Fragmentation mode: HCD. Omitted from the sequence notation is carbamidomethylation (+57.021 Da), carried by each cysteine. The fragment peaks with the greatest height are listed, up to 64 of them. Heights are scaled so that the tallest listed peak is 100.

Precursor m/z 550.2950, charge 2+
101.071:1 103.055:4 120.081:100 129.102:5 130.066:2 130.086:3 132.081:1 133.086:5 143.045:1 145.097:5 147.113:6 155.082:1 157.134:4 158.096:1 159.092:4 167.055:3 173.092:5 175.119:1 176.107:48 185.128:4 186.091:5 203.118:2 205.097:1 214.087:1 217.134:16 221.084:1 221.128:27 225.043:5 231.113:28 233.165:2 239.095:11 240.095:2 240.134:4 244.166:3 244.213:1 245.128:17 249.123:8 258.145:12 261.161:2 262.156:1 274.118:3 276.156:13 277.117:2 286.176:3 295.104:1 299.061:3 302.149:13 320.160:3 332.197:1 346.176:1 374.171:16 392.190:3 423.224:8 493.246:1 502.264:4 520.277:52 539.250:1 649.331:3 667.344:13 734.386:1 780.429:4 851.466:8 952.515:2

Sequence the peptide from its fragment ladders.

The precursor has m/z 550.2950 and charge 2+, which gives a neutral mass of 1098.575 Da.

From a start of water plus a proton (19.018), the y ions read from the C-terminal end:
y1 147.113: +128.095 = K
y2 276.156: +129.043 = E
y3 423.224: +147.068 = F
y4 520.277: +97.053 = P
y5 667.344: +147.067 = F
y6 780.429: +113.085 = L/I
y7 851.466: +71.037 = A
y8 952.515: +101.049 = T
Last y ion to MH+: 147.07 = F

b-ion series, N-terminus onward, starting at 1.007 (a proton):
b2 249.123: +248.116 = maybe F + T; order not shown
b3 320.160: +71.037 = A

We match the spectrum to FTALFPFEK, calculated mass 1098.575 Da. These steps cannot tell L from I.

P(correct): 99%
Assigned peaks: y1 147.113, y2 276.156, y3 423.224, y4 520.277, y5 667.344, y6 780.429, y7 851.466, y8 952.515, b2 249.123, b3 320.160, y1-H2O 129.102, y1-NH3 130.086, y2-H2O 258.145, y4-H2O 502.264, y5-H2O 649.331, b2-H2O 231.113, b3-H2O 302.149, a2 221.128, internal TA-CO 145.097, internal TA-H2O 155.082, internal AL-CO 157.134, internal TA 173.092, internal AL 185.128, internal FP-CO 217.134, internal LF-CO 233.165, internal FP 245.128, internal LF 261.161, internal FE 277.117, internal TAL 286.176, internal ALF 332.197, internal PFE 374.171, imm F 120.081